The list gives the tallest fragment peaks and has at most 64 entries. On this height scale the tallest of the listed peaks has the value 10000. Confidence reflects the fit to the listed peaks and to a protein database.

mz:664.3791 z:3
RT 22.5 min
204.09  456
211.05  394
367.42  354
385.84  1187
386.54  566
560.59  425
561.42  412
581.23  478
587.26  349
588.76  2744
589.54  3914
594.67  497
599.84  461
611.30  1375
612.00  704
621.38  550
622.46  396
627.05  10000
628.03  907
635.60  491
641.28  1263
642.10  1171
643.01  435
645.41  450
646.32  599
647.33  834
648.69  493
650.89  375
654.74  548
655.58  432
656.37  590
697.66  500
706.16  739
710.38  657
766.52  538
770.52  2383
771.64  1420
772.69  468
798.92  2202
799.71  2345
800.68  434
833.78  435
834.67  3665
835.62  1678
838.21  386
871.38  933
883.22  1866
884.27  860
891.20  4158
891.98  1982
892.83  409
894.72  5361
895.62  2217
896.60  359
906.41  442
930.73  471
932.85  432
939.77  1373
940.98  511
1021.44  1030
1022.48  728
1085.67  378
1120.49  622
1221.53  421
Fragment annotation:
204.09 y2
770.52 y7
385.84 y7^2
871.38 y8
1085.67 y10
641.28 y12^2
798.92 y14^2
834.67 y15^2
891.20 y16^2
939.77 y17^2
627.05 y17^3
211.05 b2
581.23 b5
710.38 b6
906.41 b8
1021.44 b9
1120.49 b10
1221.53 b11
611.30 b11^2
894.72 b16^2
656.37 y6-17
771.64 y7 13C
1022.48 b9 13C
Putative peptide: IPIAWEPVDVTPIIKDGK - 99%
Elemental formula: C94H151N21O26
Theoretical neutral mass: 1990.1139 Da
Precursor error: +0.8 ppm
Intensity explained: 54%
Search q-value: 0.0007
From protein: Isocitrate dehydrogenase [NAD] subunit 2, mitochondrial (LEL_00869, A0A168K7L8)
Neutral mass: 1990.115 Da

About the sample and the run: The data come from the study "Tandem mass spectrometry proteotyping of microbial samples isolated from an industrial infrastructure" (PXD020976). Digestion enzyme: trypsin. Data were collected on LTQ Orbitrap. Expect fragment mass errors of up to 0.5 m/z.